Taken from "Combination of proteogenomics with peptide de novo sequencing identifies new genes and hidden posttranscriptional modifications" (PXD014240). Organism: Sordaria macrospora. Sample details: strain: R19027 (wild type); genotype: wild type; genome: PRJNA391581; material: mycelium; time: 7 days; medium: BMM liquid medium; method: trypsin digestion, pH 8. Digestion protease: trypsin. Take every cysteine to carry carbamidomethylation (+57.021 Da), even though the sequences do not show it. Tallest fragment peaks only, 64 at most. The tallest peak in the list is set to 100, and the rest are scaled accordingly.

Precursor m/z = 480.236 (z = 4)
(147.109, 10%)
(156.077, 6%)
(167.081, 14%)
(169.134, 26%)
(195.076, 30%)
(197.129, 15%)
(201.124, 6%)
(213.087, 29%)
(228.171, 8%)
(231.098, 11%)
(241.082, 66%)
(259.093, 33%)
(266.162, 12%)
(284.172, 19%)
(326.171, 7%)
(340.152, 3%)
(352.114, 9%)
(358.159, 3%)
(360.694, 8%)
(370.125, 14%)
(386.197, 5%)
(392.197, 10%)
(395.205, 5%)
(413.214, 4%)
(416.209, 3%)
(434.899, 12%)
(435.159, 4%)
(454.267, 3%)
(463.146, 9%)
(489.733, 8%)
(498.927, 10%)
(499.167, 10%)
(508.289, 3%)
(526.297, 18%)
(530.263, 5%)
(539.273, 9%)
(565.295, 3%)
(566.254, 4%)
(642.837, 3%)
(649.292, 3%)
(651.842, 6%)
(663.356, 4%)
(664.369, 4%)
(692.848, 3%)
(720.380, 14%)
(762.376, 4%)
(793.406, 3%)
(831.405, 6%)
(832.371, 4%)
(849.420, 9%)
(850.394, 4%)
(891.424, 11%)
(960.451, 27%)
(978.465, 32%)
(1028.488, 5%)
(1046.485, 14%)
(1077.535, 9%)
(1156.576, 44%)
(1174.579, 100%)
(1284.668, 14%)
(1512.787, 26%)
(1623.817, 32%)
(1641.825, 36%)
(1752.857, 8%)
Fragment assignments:
- y2, 284.172
- y3, 413.214
- y4, 526.297
- y5, 663.356
- y6, 720.380
- y6 2+, 360.694
- y7, 849.420
- y8, 978.465
- y8 2+, 489.733
- y9, 1077.535
- y9 2+, 539.273
- y10, 1174.579
- y10 3+, 392.197
- y11 2+, 651.842
- y11 3+, 434.899
- b2, 259.093
- y2-H2O, 266.162
- y3-H2O, 395.205
- y4-H2O, 508.289
- y7-H2O, 831.405
- y7-H2O 2+, 416.209
- y8-H2O, 960.451
- y9-H2O 2+, 530.263
- y10-H2O, 1156.576
- y11-H2O, 1284.668
- y11-H2O 2+, 642.837
- y13-H2O, 1512.787
- y14-H2O, 1641.825
- b2-H2O, 241.082
- b3-H2O, 370.125
- b4-H2O, 499.167
- a2, 231.098
- int(PV-CO), 169.134
- int(PV), 197.129
- int(VK), 228.171
- int(PVE), 326.171
- int(EEV-H2O), 340.152
- int(EEV), 358.159
- int(EVKP), 454.267
- int(PVEEGH), 649.292
Possible sequences:
#1 EEEEVKPVEEGHLEHK - 99%
Intensity explained: 74% | Bonds covered: 11 of 15 | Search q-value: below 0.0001 | Order not shown by the fragments: E3-V5, H15-K16